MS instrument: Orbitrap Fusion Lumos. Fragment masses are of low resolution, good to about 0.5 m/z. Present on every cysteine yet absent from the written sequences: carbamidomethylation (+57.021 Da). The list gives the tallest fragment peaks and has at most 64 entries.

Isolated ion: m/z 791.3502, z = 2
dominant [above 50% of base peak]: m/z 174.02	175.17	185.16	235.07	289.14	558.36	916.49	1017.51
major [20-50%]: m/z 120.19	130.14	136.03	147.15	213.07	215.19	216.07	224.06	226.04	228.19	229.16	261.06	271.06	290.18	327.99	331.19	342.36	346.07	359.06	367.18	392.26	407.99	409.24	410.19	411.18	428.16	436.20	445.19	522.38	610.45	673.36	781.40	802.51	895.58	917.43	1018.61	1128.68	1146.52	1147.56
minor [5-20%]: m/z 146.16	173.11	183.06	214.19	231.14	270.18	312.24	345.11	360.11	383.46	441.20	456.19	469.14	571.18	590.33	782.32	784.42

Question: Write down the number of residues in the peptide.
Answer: 13 amino acid residues.

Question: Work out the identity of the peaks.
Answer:
y1 175.17
y3 331.19
y4 445.19
y5 558.36
y6 673.36
y7 802.51
y8 916.49
y9 1017.51
y10 1146.52
b1 174.02
b2 289.14
b3 436.20
y7-H2O 784.42
b2-H2O 271.06
a1 146.16
a2 261.06
Imm-F 120.19
y8 isotope 917.43
y9 isotope 1018.61
y10 isotope 1147.56

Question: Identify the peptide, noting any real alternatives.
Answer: [Acetyl]-MDFETNEDINGVR (confident, 99%)